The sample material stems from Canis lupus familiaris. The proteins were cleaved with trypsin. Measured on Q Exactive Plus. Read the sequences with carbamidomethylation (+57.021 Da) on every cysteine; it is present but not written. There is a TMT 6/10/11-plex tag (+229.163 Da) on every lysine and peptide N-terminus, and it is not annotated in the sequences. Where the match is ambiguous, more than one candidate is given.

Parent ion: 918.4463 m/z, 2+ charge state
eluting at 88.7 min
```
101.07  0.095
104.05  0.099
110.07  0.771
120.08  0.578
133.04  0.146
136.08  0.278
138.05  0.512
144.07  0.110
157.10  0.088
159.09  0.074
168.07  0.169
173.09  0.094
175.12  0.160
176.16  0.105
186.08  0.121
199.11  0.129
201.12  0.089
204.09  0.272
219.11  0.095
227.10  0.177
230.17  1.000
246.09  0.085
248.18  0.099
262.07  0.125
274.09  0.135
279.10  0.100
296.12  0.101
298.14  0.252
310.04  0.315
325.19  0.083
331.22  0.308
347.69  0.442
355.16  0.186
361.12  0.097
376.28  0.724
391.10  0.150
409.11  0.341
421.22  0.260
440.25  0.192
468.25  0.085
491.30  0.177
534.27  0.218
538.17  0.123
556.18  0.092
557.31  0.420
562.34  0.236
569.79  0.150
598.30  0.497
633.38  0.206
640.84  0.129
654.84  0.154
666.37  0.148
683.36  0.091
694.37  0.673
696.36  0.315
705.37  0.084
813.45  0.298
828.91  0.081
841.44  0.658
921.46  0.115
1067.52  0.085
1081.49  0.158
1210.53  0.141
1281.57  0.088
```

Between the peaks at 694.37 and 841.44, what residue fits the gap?
The difference is 147.07, which corresponds to phenylalanine (F), residue mass 147.07.

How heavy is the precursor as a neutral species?
Using (m/z − 1.00728) × 2, the mass is 1834.878 Da.

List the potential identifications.
TPEHFPEAGLTMNY, 99%

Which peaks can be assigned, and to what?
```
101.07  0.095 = unassigned
104.05  0.099 = imm. M
110.07  0.771 = imm. H
120.08  0.578 = imm. F
133.04  0.146 = unassigned
136.08  0.278 = imm. Y
138.05  0.512 = unassigned
144.07  0.110 = unassigned
157.10  0.088 = unassigned
159.09  0.074 = unassigned
168.07  0.169 = unassigned
173.09  0.094 = unassigned
175.12  0.160 = unassigned
176.16  0.105 = unassigned
186.08  0.121 = unassigned
199.11  0.129 = unassigned
201.12  0.089 = unassigned
204.09  0.272 = unassigned
219.11  0.095 = unassigned
227.10  0.177 = unassigned
230.17  1.000 = intact tag
246.09  0.085 = unassigned
248.18  0.099 = unassigned
262.07  0.125 = unassigned
274.09  0.135 = unassigned
279.10  0.100 = y2-17
296.12  0.101 = y2
298.14  0.252 = PEA internal
310.04  0.315 = unassigned
325.19  0.083 = unassigned
331.22  0.308 = b1
347.69  0.442 = unassigned
355.16  0.186 = PEAG internal
361.12  0.097 = unassigned
376.28  0.724 = unassigned
391.10  0.150 = unassigned
409.11  0.341 = unassigned
421.22  0.260 = unassigned
440.25  0.192 = unassigned
468.25  0.085 = PEAGL internal
491.30  0.177 = unassigned
534.27  0.218 = b7(2+)
538.17  0.123 = unassigned
556.18  0.092 = unassigned
557.31  0.420 = b3
562.34  0.236 = unassigned
569.79  0.150 = b8(2+)
598.30  0.497 = b9(2+)
633.38  0.206 = unassigned
640.84  0.129 = unassigned
654.84  0.154 = b10(2+)
666.37  0.148 = a4
683.36  0.091 = unassigned
694.37  0.673 = b4
696.36  0.315 = b11-18(2+)
705.37  0.084 = b11(2+)
813.45  0.298 = unassigned
828.91  0.081 = unassigned
841.44  0.658 = b5
921.46  0.115 = unassigned
1067.52  0.085 = unassigned
1081.49  0.158 = unassigned
1210.53  0.141 = unassigned
1281.57  0.088 = unassigned
```

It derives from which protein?
Plasminogen (Q8WMR1), residues 317 to 330; number of other genes with the same peptide: 2.

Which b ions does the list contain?
b1, b3, b4, b5, b7, b8, b9, b10 and b11.

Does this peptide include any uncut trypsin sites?
None present.